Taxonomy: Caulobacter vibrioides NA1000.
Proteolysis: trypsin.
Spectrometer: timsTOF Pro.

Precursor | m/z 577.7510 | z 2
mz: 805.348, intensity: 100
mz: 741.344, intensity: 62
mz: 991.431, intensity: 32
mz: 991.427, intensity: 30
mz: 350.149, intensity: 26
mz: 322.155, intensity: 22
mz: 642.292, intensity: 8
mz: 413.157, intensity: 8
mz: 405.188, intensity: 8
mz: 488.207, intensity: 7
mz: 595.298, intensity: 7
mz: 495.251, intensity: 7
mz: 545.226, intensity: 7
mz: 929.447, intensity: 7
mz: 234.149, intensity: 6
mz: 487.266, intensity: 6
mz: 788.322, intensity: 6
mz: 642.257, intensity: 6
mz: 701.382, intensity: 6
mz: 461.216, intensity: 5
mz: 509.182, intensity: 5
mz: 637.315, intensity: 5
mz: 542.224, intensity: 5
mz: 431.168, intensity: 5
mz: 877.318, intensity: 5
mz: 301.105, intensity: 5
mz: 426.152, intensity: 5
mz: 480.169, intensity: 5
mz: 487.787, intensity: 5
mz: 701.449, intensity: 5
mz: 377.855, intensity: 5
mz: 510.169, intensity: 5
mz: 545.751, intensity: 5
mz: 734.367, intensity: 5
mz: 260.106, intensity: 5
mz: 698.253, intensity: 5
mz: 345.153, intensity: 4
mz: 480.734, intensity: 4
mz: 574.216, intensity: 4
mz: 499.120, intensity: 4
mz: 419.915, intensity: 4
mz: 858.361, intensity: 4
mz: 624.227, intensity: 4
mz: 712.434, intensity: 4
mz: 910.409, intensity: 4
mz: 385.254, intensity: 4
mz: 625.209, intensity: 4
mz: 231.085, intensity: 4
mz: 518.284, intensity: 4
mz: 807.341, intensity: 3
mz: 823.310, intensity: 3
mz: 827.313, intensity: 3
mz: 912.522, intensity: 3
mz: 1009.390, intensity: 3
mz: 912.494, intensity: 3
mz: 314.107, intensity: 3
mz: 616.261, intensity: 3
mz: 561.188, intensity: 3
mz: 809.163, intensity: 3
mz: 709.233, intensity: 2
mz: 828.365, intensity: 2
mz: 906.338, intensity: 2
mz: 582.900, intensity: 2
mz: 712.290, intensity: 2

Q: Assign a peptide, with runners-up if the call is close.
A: YWYM[Oxidation]NFSK (almost certain)

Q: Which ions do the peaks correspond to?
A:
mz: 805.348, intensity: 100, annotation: y6
mz: 741.344, intensity: 62, annotation: ?
mz: 991.431, intensity: 32, annotation: y7
mz: 991.427, intensity: 30, annotation: ?
mz: 350.149, intensity: 26, annotation: b2
mz: 322.155, intensity: 22, annotation: a2
mz: 642.292, intensity: 8, annotation: y5
mz: 413.157, intensity: 8, annotation: ?
mz: 405.188, intensity: 8, annotation: ?
mz: 488.207, intensity: 7, annotation: ?
mz: 595.298, intensity: 7, annotation: ?
mz: 495.251, intensity: 7, annotation: y4
mz: 545.226, intensity: 7, annotation: ?
mz: 929.447, intensity: 7, annotation: ?
mz: 234.149, intensity: 6, annotation: y2
mz: 487.266, intensity: 6, annotation: ?
mz: 788.322, intensity: 6, annotation: y6-NH3
mz: 642.257, intensity: 6, annotation: ?
mz: 701.382, intensity: 6, annotation: ?
mz: 461.216, intensity: 5, annotation: ?
mz: 509.182, intensity: 5, annotation: ?
mz: 637.315, intensity: 5, annotation: ?
mz: 542.224, intensity: 5, annotation: ?
mz: 431.168, intensity: 5, annotation: ?
mz: 877.318, intensity: 5, annotation: ?
mz: 301.105, intensity: 5, annotation: ?
mz: 426.152, intensity: 5, annotation: ?
mz: 480.169, intensity: 5, annotation: ?
mz: 487.787, intensity: 5, annotation: ?
mz: 701.449, intensity: 5, annotation: ?
mz: 377.855, intensity: 5, annotation: ?
mz: 510.169, intensity: 5, annotation: ?
mz: 545.751, intensity: 5, annotation: prec-CH4SO++
mz: 734.367, intensity: 5, annotation: ?
mz: 260.106, intensity: 5, annotation: ?
mz: 698.253, intensity: 5, annotation: ?
mz: 345.153, intensity: 4, annotation: ?
mz: 480.734, intensity: 4, annotation: ?
mz: 574.216, intensity: 4, annotation: ?
mz: 499.120, intensity: 4, annotation: ?
mz: 419.915, intensity: 4, annotation: ?
mz: 858.361, intensity: 4, annotation: ?
mz: 624.227, intensity: 4, annotation: ?
mz: 712.434, intensity: 4, annotation: ?
mz: 910.409, intensity: 4, annotation: ?
mz: 385.254, intensity: 4, annotation: ?
mz: 625.209, intensity: 4, annotation: ?
mz: 231.085, intensity: 4, annotation: ?
mz: 518.284, intensity: 4, annotation: ?
mz: 807.341, intensity: 3, annotation: ?
mz: 823.310, intensity: 3, annotation: ?
mz: 827.313, intensity: 3, annotation: ?
mz: 912.522, intensity: 3, annotation: ?
mz: 1009.390, intensity: 3, annotation: ?
mz: 912.494, intensity: 3, annotation: ?
mz: 314.107, intensity: 3, annotation: ?
mz: 616.261, intensity: 3, annotation: ?
mz: 561.188, intensity: 3, annotation: ?
mz: 809.163, intensity: 3, annotation: ?
mz: 709.233, intensity: 2, annotation: ?
mz: 828.365, intensity: 2, annotation: ?
mz: 906.338, intensity: 2, annotation: ?
mz: 582.900, intensity: 2, annotation: ?
mz: 712.290, intensity: 2, annotation: ?

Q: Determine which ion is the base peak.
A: At m/z 805.348: y6, corresponding to the last 6 residues (YMNFSK), charge 1+.

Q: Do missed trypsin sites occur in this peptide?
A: No missed cleavages.

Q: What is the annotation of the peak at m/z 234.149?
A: The ion at m/z 234.149 is y2, corresponding to the last 2 residues (SK), charge 1+.